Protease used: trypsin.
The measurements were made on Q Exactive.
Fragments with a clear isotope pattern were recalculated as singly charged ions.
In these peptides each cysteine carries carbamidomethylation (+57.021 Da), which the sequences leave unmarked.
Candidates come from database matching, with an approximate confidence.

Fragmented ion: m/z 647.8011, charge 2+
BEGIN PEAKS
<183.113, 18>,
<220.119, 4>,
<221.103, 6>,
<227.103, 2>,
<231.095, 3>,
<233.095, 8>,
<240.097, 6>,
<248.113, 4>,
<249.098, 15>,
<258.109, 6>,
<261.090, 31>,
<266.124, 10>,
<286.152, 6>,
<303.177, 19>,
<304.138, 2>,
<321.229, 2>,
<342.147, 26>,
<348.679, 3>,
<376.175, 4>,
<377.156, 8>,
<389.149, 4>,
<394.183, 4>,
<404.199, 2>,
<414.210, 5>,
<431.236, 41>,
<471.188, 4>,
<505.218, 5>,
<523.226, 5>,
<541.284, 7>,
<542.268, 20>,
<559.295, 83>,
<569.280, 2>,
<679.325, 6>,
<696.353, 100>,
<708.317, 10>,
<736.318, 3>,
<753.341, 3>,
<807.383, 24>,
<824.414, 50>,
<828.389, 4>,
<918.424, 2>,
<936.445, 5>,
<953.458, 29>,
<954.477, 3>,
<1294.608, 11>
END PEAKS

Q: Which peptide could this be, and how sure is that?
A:
- [-17.0265]-QVMEQHQQQR 99%

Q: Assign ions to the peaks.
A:
303.177 → y2
431.236 → y3
559.295 → y4
696.353 → y5
348.679 → y5²⁺
824.414 → y6
953.458 → y7
342.147 → b3
471.188 → b4
736.318 → b6
286.152 → y2-NH3
414.210 → y3-NH3
541.284 → y4-H2O
542.268 → y4-NH3
679.325 → y5-NH3
807.383 → y6-NH3
404.199 → y6-NH3²⁺
936.445 → y7-NH3
183.113 → a2
708.317 → a6
233.095 → internal ME-CO
240.097 → internal EQ-H2O
258.109 → internal EQ
261.090 → internal ME
266.124 → internal QH
389.149 → internal MEQ
394.183 → internal QHQ
523.226 → internal EQHQ

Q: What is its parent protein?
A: Ena/VASP-like protein (EVL, Q9UI08), residues 140 to 149.

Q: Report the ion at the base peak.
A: The peak at m/z 696.353 is the ion y5, which here means the last 5 residues (HQQQR), charge 1+.